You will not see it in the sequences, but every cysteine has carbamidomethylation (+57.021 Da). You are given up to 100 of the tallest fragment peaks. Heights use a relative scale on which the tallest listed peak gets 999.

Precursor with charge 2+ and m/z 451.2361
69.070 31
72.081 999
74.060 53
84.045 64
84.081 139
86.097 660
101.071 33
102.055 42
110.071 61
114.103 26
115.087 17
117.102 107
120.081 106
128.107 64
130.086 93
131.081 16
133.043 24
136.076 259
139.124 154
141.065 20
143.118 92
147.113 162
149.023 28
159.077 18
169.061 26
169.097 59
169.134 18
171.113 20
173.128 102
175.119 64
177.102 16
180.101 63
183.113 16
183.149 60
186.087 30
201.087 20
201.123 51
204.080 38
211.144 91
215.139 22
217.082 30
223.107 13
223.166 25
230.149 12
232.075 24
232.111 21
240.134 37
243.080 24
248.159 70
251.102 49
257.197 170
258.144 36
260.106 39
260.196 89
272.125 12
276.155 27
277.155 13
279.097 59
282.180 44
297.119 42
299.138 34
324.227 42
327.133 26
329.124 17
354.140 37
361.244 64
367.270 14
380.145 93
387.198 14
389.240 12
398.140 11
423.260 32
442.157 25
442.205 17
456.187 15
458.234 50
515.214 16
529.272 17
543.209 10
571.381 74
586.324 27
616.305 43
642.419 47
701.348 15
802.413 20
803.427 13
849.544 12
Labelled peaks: {"72.081": "imm. V", "74.060": "imm. T", "84.081": "imm. K-NH3", "86.097": "imm. L/I", "130.086": "y1-NH3", "136.076": "imm. Y", "147.113": "y1", "173.128": "a2", "183.113": "b2-H2O", "201.123": "b2", "217.082": "internal TD", "251.102": "internal DY-CO", "260.196": "y2", "277.155": "internal YL", "279.097": "internal DY", "299.138": "internal YY-CO", "327.133": "internal YY", "380.145": "internal TDY", "423.260": "y3", "442.157": "internal DYY", "543.209": "internal TDYY", "586.324": "y4", "701.348": "y5"}
Plausible peptides:
1. VTDYYLK (very strong)
Modifications: none; Molecular formula: C43H64N8O13; Calculated monoisotopic mass: 900.4593 Da; Error: -1.8 ppm; Backbone bonds with an ion: 5 of 6; Protein match: Putative vesicle-associated membrane protein (Vamp) (G4VKP4); Taxon: Schistosoma mansoni; Precursor neutral mass: 900.458 Da

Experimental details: The sample derives from Schistosoma mansoni. Experimental condition: material: male head; time: adult, 45 days after mouse infection; sex: male. The digest was prepared with trypsin.